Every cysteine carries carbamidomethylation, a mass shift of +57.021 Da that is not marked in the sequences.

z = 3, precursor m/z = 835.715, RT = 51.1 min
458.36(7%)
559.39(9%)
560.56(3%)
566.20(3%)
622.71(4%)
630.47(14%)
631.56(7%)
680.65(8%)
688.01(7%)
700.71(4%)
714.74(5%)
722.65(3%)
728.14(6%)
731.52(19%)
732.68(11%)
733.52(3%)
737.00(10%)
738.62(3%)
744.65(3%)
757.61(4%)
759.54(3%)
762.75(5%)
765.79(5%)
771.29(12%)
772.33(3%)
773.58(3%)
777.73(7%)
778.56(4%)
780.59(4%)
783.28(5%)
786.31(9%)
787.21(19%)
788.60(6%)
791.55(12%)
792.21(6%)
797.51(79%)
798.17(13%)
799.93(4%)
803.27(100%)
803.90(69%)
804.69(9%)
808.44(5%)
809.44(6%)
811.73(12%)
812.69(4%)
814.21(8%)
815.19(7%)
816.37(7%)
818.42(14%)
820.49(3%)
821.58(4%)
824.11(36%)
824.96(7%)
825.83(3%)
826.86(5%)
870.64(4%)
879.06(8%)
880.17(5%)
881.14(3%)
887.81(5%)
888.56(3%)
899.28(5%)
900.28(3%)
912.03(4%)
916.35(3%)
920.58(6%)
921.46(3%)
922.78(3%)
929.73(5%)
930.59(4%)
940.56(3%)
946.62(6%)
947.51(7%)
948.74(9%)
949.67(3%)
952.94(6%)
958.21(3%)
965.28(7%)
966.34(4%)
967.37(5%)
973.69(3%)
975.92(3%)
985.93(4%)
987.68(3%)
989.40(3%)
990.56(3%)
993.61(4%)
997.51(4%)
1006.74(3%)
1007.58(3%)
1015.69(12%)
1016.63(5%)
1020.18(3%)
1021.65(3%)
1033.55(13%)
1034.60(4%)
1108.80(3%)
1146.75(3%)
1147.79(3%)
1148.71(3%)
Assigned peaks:
| m/z | ion |
|---|---|
| 458.36 | y4 |
| 559.39 | y5 |
| 630.47 | y6 |
| 731.52 | y7 |
| 946.62 | y9 |
| 1146.75 | y11 |
| 948.74 | y17++ |
| 737.00 | b13++ |
| 688.01 | b13-H3PO4++ |
| 879.06 | b16-H2O++ |
| 797.51 | a8 |
| 1033.55 | y10 or y19++ |
| 803.27 | p-H3PO4+++ |
| 560.56 | y5 13C |
| 732.68 | y7 13C |
Potential peptides:
- [Gln->pyro-Glu]-QKEAGLSQS[Phospho]HDDLSNTTATPSVR, 0.70
- [Gln->pyro-Glu]-QKEAGLS[Phospho]QSHDDLSNTTATPSVR, 0.25
Neutral mass: 2504.123 Da

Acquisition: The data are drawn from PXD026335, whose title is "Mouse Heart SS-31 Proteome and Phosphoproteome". The material is from Mus musculus. The sample: material: heart; extract: phosphopeptide enrichment (Fe-IMAC); method: LTQ Orbitrap Velos, CID ion trap MS/MS. The proteins underwent trypsin digestion. Fragmentation technique: CID. Low-resolution MS/MS; allow 0.5 m/z on fragment masses.